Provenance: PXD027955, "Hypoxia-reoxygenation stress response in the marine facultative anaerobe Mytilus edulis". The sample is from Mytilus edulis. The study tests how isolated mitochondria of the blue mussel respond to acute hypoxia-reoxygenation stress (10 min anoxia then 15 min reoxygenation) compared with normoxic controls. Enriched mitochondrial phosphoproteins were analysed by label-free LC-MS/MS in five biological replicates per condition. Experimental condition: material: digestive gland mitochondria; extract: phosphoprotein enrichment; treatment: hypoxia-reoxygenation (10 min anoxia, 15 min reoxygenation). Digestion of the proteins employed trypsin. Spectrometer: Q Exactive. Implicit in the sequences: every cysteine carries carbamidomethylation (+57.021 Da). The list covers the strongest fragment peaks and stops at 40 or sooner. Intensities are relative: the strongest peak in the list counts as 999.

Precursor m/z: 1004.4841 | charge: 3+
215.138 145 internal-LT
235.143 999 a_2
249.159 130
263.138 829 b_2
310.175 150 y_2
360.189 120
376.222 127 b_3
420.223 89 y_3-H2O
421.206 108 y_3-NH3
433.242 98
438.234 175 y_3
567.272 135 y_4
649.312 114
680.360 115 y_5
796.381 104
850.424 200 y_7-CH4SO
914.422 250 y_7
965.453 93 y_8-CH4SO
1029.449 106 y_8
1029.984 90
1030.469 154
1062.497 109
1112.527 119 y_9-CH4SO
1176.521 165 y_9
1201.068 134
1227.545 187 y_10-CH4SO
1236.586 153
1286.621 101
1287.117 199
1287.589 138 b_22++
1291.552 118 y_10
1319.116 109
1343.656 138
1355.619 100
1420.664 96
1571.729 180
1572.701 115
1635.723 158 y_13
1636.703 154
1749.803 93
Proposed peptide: VYLTANNLM[Oxidation]LNITDKDFDSM[Oxidation]LEQYK [probable, 90%]
Error: +0.0 ppm
Explained intensity: 64%
From protein: PHB2 (MEDL_23661, A0A8S3RSP0)
Protein positions: 340-364
Protein's organism: Mytilus edulis
Observed mass: 3010.430 Da